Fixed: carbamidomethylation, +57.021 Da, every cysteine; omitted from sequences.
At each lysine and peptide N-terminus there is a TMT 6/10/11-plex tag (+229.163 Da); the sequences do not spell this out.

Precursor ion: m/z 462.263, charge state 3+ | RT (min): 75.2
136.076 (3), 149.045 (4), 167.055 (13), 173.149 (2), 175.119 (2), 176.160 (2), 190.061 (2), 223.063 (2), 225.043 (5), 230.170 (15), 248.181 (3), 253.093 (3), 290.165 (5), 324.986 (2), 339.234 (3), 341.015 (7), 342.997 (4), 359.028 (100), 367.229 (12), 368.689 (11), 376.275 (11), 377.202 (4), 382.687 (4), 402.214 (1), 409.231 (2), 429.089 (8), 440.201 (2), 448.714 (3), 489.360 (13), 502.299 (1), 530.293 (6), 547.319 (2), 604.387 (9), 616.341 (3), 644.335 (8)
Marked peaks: y1 (376.275), y2 (489.360), y3 (604.387), b1 (367.229), b2 (530.293), b3 (644.335), b5^2+ (448.714), b4-17^2+ (382.687), b5-17^2+ (440.201), a1 (339.234), a2 (502.299), a3 (616.341), imm. Y (136.076), whole tag (230.170)
Proposed sequence: HYNHDLK, high
Mods: only the fixed ones
Protein's organism: Homo sapiens
Stretches of unproven order: none

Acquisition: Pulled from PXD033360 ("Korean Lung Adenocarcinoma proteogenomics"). The sample under study is from Homo sapiens. Conditions of this sample: material: lung tissue; clinical group: never-smoker lung adenocarcinoma without EGFR or ALK alteration; extract: tryptic peptides, high-pH reversed-phase fraction, global proteome; fraction: 16. Digested with trypsin. The measurements used Q Exactive as the mass spectrometer and HCD for fragmentation.